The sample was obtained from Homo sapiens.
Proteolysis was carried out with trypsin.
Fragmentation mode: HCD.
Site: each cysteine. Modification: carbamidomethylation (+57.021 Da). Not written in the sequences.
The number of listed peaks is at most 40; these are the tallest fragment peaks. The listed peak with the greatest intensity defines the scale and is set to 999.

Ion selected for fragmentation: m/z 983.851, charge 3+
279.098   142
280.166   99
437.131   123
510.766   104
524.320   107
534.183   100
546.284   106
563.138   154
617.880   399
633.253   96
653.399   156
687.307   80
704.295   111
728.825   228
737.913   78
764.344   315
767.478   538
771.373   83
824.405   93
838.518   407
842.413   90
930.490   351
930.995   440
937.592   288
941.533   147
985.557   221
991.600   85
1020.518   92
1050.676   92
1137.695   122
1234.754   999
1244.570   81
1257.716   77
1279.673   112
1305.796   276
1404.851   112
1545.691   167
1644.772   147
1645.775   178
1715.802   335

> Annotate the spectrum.
767.48 y7, 838.52 y8, 937.59 y9, 1050.68 y10, 1137.70 y11, 1234.75 y12, 617.88 y12 2+, 1305.80 y13, 653.40 y13 2+, 1404.85 y14, 437.13 b3, 534.18 b4, 633.25 b5, 704.30 b6, 1244.57 b11, 687.31 b12 2+, 1545.69 b14, 1644.77 b15, 1715.80 b16, 728.83 b13-H2O 2+, 764.34 b14-H2O 2+, 279.10 internal YD, 524.32 internal PALNK, 1645.78 b15 isotope

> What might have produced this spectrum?
[Carbamyl]-DYDPVAARQGQETAVAPSLVAPALNKPK - very strong

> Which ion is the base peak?
m/z 1234.754: y12, the last 12 residues (PSLVAPALNKPK), charge 1+.